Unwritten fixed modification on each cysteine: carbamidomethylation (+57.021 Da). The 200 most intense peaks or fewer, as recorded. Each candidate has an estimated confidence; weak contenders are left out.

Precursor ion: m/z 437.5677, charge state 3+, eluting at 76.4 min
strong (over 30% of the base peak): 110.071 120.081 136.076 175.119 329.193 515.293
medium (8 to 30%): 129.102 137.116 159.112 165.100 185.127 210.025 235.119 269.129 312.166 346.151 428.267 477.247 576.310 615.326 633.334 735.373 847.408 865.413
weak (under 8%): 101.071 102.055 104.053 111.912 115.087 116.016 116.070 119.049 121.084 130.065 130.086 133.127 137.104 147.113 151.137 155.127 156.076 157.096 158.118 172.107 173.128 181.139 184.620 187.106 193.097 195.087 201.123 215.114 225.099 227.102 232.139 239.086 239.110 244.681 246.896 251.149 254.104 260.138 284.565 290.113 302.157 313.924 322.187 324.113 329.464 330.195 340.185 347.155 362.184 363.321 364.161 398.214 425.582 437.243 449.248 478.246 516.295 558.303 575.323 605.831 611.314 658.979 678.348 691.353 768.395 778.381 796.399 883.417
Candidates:
- HPEIVGYSVPGR (very strong)
Mods: none; Monoisotopic mass: 1309.6779 Da; Error: +2.6 ppm; Explained intensity: 64%; Cleavages seen: 10 of 11; Source protein: Dynamin-binding protein (DNMBP, Q6XZF7); Observed mass: 1309.681 Da
Ion assignments: y3+ = 329.193, imm(Y) = 136.076, imm(H) = 110.071, y5+ = 515.293, y1+ = 175.119, b3-H2O+ = 346.151, b6+ = 633.334, b2+ = 235.119, b4+ = 477.247, VG-CO internal = 129.102, y3-NH3+ = 312.166, b8-H2O+ = 865.413, y3++ = 165.100, b6-H2O+ = 615.326, SV-CO internal = 159.112, b5+ = 576.310, y7+ = 735.373, y4+ = 428.267, b7+ = 796.399, y5+ M+1 = 516.295, b3+ = 364.161, y3+ M+1 = 330.195, PE internal = 227.102, b5-H2O+ = 558.303, b7-H2O+ = 778.381, imm(E) = 102.055, y6+ = 678.348, a4+ = 449.248, y2+ = 232.139, PEI internal = 340.185, b4+ M+1 = 478.246, y2-NH3+ = 215.114, b3-H2O+ M+1 = 347.155, VG internal = 157.096, SV internal = 187.106

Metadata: Organism: Homo sapiens. Conditions of this sample: material: cultured cells; method: SILAC triplex (light, medium, heavy), Q Exactive HCD DDA; mixed cell types: embryonic stem cells, embryonic stem cell-derived MSC, bone marrow-derived MSC; extract: cytosolic protein fraction; fraction: 7. Cleavage enzyme: trypsin. The technique used to fragment the peptides was HCD.